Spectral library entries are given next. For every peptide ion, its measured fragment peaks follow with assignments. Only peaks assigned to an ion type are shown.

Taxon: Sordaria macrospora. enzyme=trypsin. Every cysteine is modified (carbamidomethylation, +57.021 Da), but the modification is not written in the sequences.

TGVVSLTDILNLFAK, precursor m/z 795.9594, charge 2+
120.08[18] <imm(F)> | 129.10[54] <y1-H2O> | 131.08[10] <a2> | 147.11[52] <y1> | 159.08[220] <b2> | 187.11[26] <internal-VS> | 200.14[13] <y2-H2O> | 201.12[25] <y2-NH3> | 215.14[14] <internal-LT> | 218.15[96] <y2> |
228.13[47] <internal-LN> | 230.15[25] <a3> | 240.13[33] <b3-H2O> | 256.16[21] <internal-GVV> | 258.14[999] <b3> | 284.16[11] <internal-SLT-H2O> | 302.17[14] <internal-SLT> | 329.22[94] <a4> | 330.17[25] <internal-LTD> | 339.20[11] <b4-H2O> |
341.22[33] <internal-ILN> | 357.21[126] <b4> | 365.22[161] <y3> | 375.20[27] <internal-NLF> | 416.25[28] <a5> | 417.20[27] <internal-SLTD> | 426.24[51] <b5-H2O> | 443.25[14] <internal-LTDI> | 444.25[43] <b5> | 478.30[138] <y4> |
539.32[55] <b6-H2O> | 592.34[209] <y5> | 658.38[27] <b7> | 705.43[256] <y6> | 755.40[22] <b8-H2O> | 818.52[180] <y7> | 933.54[334] <y8> | 1034.59[858] <y9> | 1147.67[398] <y10> | 1234.70[975] <y11> |
1333.78[390] <y12>
Conf.: 0.99